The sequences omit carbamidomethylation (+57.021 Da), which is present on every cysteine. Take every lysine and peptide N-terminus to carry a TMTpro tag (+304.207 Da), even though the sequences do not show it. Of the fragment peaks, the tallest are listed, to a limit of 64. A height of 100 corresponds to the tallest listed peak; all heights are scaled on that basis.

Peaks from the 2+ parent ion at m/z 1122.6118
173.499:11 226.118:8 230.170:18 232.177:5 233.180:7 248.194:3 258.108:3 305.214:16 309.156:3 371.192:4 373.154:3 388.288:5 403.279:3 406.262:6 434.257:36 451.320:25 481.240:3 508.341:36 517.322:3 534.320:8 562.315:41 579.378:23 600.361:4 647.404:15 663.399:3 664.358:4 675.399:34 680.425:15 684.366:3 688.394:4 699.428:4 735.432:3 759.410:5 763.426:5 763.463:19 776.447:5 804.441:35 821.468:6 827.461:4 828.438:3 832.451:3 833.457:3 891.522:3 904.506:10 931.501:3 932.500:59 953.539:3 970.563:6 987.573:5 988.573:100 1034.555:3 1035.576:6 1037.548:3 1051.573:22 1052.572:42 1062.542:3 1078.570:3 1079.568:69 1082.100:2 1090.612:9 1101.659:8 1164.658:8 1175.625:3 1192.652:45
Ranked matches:
1. EQIEQFIPQM[Oxidation]TAGK	99%
Calculated mass: 2243.2117 Da | Precursor error: -1.2 ppm | Share of listed intensity explained: 84% | Cleavages seen: 12 of 13
Fragment ions:
451.320  y1
508.341  y2
579.378  y3
680.425  y4
827.461  y5
1052.572  y7
434.257  b1
562.315  b2
675.399  b3
804.441  b4
932.500  b5
1079.568  b6
1192.652  b7
663.399  y4-NH3
763.463  y5-CH4SO
891.522  y6-CH4SO
988.573  y7-CH4SO
1034.555  y7-H2O
1101.659  y8-CH4SO
1062.542  b6-NH3
1175.625  b7-NH3
406.262  a1
534.320  a2
647.404  a3
776.447  a4
904.506  a5
1051.573  a6
1164.658  a7
1090.612  precursor-CH4SO++
226.118  internal PQ
258.108  internal EQ
371.192  internal QIE
373.154  internal PQM[Oxidation]
305.214  whole tag

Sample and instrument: The sample comes from Rattus norvegicus. Digestion of the proteins employed trypsin. Spectra were acquired by HCD fragmentation; the instrument was Orbitrap Fusion.